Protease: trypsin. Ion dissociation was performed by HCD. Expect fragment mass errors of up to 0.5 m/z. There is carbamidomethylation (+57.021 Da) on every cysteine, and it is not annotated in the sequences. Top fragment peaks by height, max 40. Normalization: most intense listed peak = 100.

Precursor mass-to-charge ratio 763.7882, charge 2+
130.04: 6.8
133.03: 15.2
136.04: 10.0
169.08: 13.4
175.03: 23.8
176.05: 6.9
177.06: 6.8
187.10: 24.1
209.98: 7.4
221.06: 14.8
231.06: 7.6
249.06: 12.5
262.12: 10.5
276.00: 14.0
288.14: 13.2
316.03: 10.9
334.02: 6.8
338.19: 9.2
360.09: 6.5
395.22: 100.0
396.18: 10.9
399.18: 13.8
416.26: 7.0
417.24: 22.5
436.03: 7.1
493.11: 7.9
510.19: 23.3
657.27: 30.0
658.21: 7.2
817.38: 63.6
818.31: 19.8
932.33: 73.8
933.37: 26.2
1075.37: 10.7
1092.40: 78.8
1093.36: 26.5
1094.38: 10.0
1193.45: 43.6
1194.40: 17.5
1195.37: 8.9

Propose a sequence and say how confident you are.
EGFTCDCFDGYR
Estimated confidence: confident, 99%

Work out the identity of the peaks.
Imm-Y = 136.04, b2-H2O+ = 169.08, y1+ = 175.03, b2+ = 187.10, b3-H2O+ = 316.03, b3+ = 334.02, y2+ = 338.19, y3+ = 395.22, y3+ isotope = 396.18, b4-H2O+ = 417.24, y4-NH3+ = 493.11, y4+ = 510.19, y5+ = 657.27, y5+ isotope = 658.21, y6+ = 817.38, y6+ isotope = 818.31, y7+ = 932.33, y7+ isotope = 933.37, y8-NH3+ = 1075.37, y8+ = 1092.40, y8+ isotope = 1093.36, y9+ = 1193.45, y9+ isotope = 1194.40

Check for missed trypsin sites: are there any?
Zero missed sites.

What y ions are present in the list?
y1, y2, y3, y4, y5, y6, y7, y8 and y9.